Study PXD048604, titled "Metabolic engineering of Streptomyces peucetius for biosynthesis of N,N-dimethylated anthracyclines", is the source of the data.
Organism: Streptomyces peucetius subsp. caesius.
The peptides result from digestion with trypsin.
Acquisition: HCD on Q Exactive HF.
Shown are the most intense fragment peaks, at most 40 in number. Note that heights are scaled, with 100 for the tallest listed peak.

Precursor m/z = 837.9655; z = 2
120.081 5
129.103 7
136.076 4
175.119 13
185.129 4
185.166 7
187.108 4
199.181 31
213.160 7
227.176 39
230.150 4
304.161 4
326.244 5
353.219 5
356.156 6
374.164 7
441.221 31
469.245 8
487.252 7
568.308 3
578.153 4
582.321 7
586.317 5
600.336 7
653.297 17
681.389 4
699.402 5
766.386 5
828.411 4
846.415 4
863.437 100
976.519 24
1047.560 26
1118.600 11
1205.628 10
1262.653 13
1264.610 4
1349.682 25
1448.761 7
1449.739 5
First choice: LLVSGSAALPLPDHER (99%)
Modifications: none
Elemental formula: C74H123N21O23
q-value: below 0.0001
From protein: Acyl-CoA synthetase (OGH68_10980, A0ABY6I4R0)
Residues: 254-269
Species: Streptomyces peucetius
Residues whose order the peaks leave open: P12-D13
Fragment matches:
ion	m/z
y1	175.119
int(AL)	185.129
int(LV-28)	185.166
int(VS)	187.108
a2	199.181
int(LV)	213.160
b2	227.176
y2	304.161
b3	326.244
int(AALP)	353.219
y3	441.221
y5	653.297
b8-18	681.389
b8	699.402
y6	766.386
y7-17	846.415
y7	863.437
y8	976.519
y9	1047.560
y10	1118.600
y11	1205.628
y12	1262.653
y13	1349.682
y14	1448.761